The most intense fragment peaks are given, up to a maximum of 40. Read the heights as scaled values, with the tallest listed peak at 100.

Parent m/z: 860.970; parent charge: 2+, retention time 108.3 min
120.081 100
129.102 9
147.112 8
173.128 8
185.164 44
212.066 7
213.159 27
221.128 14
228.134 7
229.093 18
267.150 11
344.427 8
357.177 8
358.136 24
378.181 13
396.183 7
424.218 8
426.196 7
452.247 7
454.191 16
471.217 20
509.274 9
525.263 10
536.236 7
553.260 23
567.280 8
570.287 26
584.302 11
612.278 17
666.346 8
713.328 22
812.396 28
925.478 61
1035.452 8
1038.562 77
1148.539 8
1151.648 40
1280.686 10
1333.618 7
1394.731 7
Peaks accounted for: 120.081 (imm F); 129.102 (y1-H2O); 147.112 (y1); 185.164 (a2); 213.159 (b2); 228.134 (internal-LN); 229.093 (internal-NN); 357.177 (internal-NEI); 358.136 (internal-NNE); 424.218 (b4-NH3); 452.247 (y4); 471.217 (internal-LNNE); 509.274 (y5); 553.260 (b5-NH3); 570.287 (b5); 612.278 (y6); 666.346 (b6-NH3); 713.328 (y7); 812.396 (y8); 925.478 (y9); 1038.562 (y10); 1151.648 (y11); 1280.686 (y12); 1394.731 (y13)
Best match: VLNNEIILVTCGSAFK (0.99)
Modifications: none; Monoisotopic mass: 1719.9229 Da; Source protein: Elongation factor G (fusA, P0A6N0); Residues: 256-271; Measured neutral mass: 1719.925 Da

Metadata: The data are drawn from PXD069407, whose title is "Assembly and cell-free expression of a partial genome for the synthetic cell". A multicistronic plasmid carrying several genes relevant to a synthetic cell, forming a partial minimal genome, was expressed in the recombinant PURE cell-free system. Conditions of this sample: material: cell-free expression reaction (PURE system); time: 16 h at 37 °C; extract: tryptic digest. The sample was digested using trypsin. The mass spectrometer was Q Exactive.